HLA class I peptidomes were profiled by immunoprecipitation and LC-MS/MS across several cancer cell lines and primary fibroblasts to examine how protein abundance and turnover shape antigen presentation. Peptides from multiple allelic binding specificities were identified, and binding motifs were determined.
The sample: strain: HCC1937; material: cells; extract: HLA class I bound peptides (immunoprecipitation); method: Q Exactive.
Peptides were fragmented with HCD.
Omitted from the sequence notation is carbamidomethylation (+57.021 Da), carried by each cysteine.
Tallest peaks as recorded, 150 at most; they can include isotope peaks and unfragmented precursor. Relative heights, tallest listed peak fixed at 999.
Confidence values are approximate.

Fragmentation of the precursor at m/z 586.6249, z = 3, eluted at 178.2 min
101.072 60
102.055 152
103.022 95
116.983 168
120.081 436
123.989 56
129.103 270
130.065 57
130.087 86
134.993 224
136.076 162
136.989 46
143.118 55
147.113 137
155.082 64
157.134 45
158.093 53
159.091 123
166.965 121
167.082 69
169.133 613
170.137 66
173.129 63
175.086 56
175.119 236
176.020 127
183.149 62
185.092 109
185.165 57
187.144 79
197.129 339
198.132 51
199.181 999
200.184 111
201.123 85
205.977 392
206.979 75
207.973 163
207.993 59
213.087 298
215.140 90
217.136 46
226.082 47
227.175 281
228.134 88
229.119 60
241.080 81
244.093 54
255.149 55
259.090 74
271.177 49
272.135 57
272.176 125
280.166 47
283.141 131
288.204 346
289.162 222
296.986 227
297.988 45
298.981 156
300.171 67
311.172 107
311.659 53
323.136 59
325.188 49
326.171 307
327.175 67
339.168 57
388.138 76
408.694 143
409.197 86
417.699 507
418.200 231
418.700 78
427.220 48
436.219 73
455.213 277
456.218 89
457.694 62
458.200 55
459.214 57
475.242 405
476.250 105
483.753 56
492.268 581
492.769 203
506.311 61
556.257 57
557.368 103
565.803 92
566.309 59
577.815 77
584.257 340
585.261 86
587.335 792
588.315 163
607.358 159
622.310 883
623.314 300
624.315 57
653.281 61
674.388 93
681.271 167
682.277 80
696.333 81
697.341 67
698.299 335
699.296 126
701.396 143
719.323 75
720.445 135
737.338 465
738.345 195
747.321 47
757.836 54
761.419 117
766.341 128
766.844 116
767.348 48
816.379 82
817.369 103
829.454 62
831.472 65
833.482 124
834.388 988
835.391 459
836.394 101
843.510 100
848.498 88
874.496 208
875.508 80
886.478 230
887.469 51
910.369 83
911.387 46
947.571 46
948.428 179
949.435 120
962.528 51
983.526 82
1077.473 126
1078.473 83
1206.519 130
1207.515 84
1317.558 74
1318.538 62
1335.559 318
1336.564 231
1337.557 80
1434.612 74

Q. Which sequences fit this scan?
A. {"IIPVEEENPDFWNR": "secure, 99%"}

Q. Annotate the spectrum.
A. 102.055 E immonium, 120.081 F immonium, 158.093 y1-17, 159.091 W immonium, 175.119 y1, 199.181 a2, 200.184 a2 13C, 227.175 b2, 272.135 y2-17, 289.162 y2, 311.659 y4^2, 326.171 internal PVE, 327.175 internal PVE 13C, 408.694 y6-18^2, 409.197 y6-18^2 13C, 417.699 y6^2, 418.200 y6^2 13C, 418.700 y6^2 13C2, 455.213 internal PVEE, 456.218 internal PVEE 13C, 475.242 y3, 476.250 y3 13C, 584.257 internal PVEEE, 585.261 internal PVEEE 13C, 622.310 y4, 623.314 y4 13C, 624.315 y4 13C2, 698.299 internal PVEEEN, 699.296 internal PVEEEN 13C, 719.323 y5-18, 737.338 y5, 738.345 y5 13C, 757.836 y12-17^2, 766.341 y12^2, 766.844 y12^2 13C, 767.348 y12^2 13C2, 816.379 y6-18, 817.369 y6-17, 834.388 y6, 835.391 y6 13C, 836.394 y6 13C2, 948.428 y7, 949.435 y7 13C, 1077.473 y8, 1078.473 y8 13C, 1206.519 y9, 1207.515 y9 13C, 1317.558 y10-18, 1318.538 y10-17, 1335.559 y10, 1336.564 y10 13C, 1337.557 y10 13C2

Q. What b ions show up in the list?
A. b2.